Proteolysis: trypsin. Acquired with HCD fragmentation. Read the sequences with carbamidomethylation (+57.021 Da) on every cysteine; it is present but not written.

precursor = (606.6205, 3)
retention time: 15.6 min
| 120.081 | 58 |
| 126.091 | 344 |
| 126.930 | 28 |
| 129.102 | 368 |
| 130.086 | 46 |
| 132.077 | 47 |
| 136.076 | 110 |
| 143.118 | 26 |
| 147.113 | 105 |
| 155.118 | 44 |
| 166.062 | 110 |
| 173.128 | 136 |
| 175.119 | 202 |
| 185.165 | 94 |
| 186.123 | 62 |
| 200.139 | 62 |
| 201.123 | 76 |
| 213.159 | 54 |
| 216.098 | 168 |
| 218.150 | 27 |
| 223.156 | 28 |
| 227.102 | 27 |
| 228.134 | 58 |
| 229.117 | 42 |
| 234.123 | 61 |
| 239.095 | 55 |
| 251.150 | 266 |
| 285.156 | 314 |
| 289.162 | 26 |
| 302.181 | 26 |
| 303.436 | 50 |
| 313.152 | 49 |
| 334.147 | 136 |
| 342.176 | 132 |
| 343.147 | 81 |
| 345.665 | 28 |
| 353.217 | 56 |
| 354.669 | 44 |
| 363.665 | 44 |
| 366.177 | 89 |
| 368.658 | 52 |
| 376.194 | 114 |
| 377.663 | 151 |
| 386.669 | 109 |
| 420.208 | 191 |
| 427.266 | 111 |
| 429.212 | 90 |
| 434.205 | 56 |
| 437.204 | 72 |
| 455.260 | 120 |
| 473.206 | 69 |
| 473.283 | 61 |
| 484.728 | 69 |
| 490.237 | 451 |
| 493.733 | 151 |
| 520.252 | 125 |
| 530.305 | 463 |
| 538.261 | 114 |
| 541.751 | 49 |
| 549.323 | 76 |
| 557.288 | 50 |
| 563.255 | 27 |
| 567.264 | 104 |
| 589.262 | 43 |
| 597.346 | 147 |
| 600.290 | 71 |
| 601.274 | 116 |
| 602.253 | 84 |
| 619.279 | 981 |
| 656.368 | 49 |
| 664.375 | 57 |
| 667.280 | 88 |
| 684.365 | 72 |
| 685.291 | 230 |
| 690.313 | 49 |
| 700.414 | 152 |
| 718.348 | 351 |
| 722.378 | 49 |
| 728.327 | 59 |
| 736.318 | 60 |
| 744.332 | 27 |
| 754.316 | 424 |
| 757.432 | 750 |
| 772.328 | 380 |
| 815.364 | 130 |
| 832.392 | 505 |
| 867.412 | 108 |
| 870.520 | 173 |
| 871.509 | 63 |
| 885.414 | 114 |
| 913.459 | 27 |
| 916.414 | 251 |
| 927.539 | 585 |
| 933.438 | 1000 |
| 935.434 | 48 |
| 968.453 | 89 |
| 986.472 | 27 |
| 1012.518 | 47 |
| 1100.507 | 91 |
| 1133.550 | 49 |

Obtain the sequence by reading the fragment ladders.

The neutral mass is 1816.840 Da for the 3+ precursor at m/z 606.6205.

y series (read from the C-terminus; start 19.018, water plus a proton):
y1 175.119: +156.101 = R
y2 289.162: +114.043 = N
y3 376.194: +87.032 = S
y4 490.237: +114.043 = N
y5 619.279: +129.042 = E
y6 718.348: +99.069 = V
y7 832.392: +114.044 = N
y8 933.438: +101.046 = T
y10 1133.550: +200.112 = possibly L/I + S, or T + V (order not shown)
Difference between MH+ and the last y ion: 684.30 = an unresolved gap

b-ion ladder, read starting at the N-terminus, from a single proton (1.007):
b2 251.150: +250.143 = possibly H + L/I (order not shown)
b3 366.177: +115.027 = D
b5 538.261: +172.084 = possibly A + T (order not shown)
b6 685.291: +147.030 = M(+15.99)
b7 772.328: +87.037 = S
b8 885.414: +113.086 = L/I
b10 1100.507: +215.093 = possibly N + T, or Q + S (order not shown)

Partial sequence: (250.143 Da)D(172.084 Da)M(ox)SLTNVENSNR. Mass does not tell L from I, so L stands for either.

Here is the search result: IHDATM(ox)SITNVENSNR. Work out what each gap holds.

Gap 250.143 -> IH (250.143)
Gap 172.084 -> AT (172.085)
Its calculated mass is 1816.837 Da, and the precursor gives 1816.840.

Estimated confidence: 0.99
Explained peaks: y8 933.44; y5 619.28; y7 832.39; y4 490.24; b7-H2O 754.32; b7 772.33; y6 718.35; b2 251.15; y8-NH3 916.41; b6 685.29; y1 175.12; internal TN 216.10; b7-H2O^2 377.66; b9^2 493.73; b6-H2O^2 334.15; internal SI-CO 173.13; y7-NH3 815.36; b5-H2O 520.25; y5-H2O 601.27; b5 538.26; b8 885.41; y3 376.19; b7^2 386.67; b10 1100.51; b3 366.18; b9-H2O 968.45; b6-H2O 667.28; y5-NH3 602.25; internal SI 201.12; b11^2 600.29; y4-NH3 473.21; b9-H2O^2 484.73; b8-H2O^2 434.21; b10-H2O^2 541.75; y10 1133.55; internal VE 229.12; a2 223.16; a7 744.33; y2 289.16